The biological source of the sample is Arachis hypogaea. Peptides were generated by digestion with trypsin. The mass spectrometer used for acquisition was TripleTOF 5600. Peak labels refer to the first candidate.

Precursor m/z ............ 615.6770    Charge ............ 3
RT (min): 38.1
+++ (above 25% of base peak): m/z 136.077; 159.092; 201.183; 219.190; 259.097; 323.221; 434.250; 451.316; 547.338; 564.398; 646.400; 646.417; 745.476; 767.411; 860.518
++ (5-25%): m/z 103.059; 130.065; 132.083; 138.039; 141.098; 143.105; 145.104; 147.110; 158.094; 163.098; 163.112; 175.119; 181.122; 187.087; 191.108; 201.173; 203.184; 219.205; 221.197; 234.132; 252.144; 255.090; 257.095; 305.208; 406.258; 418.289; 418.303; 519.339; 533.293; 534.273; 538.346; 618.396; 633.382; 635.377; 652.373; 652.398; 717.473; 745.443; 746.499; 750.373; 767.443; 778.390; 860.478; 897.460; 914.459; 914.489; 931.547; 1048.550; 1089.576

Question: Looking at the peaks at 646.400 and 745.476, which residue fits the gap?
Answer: Subtraction gives 99.076, which matches the residue mass of valine (V) (99.068).

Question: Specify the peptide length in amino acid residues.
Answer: 10 residues in total.

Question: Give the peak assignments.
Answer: {"451.316": "y1 +K[+304.2054]", "538.346": "y2 +S", "652.398": "y3 +N", "767.411": "y4 +D", "914.489": "y5 +F", "434.250": "b1 +[+304.2054]-E", "547.338": "b2 +I", "646.400": "b3 +V", "745.476": "b4 +V", "931.547": "b5 +W", "635.377": "y3-NH3", "897.460": "y5-NH3", "406.258": "a1", "519.339": "a2", "717.473": "a4", "159.092": "imm. W", "305.208": "cleaved tag"}

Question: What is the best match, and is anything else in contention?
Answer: [+304.2054]-EIVVWFDNSK[+304.2054] (0.99)

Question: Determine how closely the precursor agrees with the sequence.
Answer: Theory gives m/z 615.6837; the error is then -10.9 ppm.